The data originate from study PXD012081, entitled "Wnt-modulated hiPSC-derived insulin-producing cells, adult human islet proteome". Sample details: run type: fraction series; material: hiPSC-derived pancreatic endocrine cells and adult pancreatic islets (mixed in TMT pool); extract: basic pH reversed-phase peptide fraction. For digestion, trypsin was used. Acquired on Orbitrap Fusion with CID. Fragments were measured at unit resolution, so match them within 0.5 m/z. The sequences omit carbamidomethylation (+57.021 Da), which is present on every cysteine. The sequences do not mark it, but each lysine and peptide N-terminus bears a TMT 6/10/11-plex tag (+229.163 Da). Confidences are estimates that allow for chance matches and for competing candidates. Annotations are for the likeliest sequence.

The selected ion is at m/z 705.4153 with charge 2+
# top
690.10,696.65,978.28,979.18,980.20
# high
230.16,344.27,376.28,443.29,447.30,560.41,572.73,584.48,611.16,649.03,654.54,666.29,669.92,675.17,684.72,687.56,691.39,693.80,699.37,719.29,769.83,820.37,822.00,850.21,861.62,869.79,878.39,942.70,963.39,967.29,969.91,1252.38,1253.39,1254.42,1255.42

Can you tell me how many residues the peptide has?
8 amino acid residues.

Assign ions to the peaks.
[(344.27, "b1"), (376.28, "y1"), (443.29, "b2"), (447.30, "y2"), (560.41, "y3"), (691.39, "y4"), (696.65, "parent-18(2+)"), (719.29, "b4"), (820.37, "y5"), (963.39, "b6")]

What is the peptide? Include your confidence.
NVFEMIAK
Estimated confidence: 0.99

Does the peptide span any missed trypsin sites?
Zero.